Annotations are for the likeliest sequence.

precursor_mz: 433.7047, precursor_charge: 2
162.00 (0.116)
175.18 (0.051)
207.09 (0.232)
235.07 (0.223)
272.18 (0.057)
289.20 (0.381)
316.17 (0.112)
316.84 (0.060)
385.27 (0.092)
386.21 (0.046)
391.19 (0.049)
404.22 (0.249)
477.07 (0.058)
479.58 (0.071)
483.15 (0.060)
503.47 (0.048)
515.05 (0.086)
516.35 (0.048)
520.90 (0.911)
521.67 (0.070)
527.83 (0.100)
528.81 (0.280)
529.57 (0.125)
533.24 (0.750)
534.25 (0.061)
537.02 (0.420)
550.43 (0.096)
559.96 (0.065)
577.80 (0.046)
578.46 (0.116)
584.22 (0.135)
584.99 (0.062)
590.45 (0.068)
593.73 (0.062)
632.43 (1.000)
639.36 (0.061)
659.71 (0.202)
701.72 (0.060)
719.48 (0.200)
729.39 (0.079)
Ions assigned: {"y(1)": 175.18, "a(2)": 207.09, "b(2)": 235.07, "y(2)-NH3": 272.18, "y(2)": 289.20, "b(3)-H2O": 316.17, "y(5)^2+": 316.84, "y(3)": 404.22, "y(4)-NH3": 516.35, "y(4)": 533.24, "y(4) M+1": 534.25, "b(5)": 578.46, "y(5)": 632.43, "y(6)": 719.48}
Top candidate: FSVEDNR
ID confidence: 99%
PTMs: none
Molecular formula: C36H55N11O14
Calculated monoisotopic mass: 865.3930 Da
Error: +2.1 ppm
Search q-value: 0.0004
Observed mass: 865.395 Da
Order taken from the database: none

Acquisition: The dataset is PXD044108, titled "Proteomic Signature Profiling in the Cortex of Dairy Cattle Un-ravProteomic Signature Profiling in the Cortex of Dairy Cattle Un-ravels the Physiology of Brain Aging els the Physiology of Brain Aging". The sample material stems from Bos taurus. Proteolytic enzyme: trypsin. Precursors were fragmented using CID; instrument: LTQ Orbitrap. The fragment scans are low resolution (about ±0.5 m/z).